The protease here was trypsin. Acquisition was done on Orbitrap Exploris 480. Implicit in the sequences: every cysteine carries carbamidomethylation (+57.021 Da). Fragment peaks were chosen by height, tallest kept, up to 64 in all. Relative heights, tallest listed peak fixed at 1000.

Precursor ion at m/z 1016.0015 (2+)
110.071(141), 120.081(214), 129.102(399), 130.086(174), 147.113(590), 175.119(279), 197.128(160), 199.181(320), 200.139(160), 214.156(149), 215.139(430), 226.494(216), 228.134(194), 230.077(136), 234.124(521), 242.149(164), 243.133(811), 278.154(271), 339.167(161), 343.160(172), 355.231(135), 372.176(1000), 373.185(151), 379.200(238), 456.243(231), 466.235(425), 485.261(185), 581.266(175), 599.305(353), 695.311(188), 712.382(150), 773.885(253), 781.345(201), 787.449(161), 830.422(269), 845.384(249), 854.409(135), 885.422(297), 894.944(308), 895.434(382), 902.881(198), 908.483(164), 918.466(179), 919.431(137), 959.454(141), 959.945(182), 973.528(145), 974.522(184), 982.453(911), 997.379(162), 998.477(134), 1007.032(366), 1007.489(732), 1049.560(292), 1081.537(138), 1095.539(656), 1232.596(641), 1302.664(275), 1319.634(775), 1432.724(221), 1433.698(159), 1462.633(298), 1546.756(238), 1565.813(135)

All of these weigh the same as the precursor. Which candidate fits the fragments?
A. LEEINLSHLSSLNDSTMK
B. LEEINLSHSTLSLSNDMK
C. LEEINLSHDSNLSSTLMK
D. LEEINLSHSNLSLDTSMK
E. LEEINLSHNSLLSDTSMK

It's A: LEEINLSHLSSLNDSTMK.

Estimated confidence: probable
Fragment ions:
imm. H: 110.071
y1-18: 129.102
y1-17: 130.086
y1: 147.113
IN-28 internal: 200.139
a2: 215.139
IN internal: 228.134
ND internal: 230.077
b2: 243.133
y2: 278.154
LND internal: 343.160
b3: 372.176
y3: 379.200
y4: 466.235
b4: 485.261
y5: 581.266
b5: 599.305
y6: 695.311
b6: 712.382
y14^2: 773.885
y15^2: 830.422
y16^2: 894.944
y8: 895.434
b8-18: 918.466
y17^2: 959.454
y9: 982.453
precursor-17^2: 1007.489
b9: 1049.560
y10: 1095.539
y11: 1232.596
y12: 1319.634
y13: 1432.724
y14: 1546.756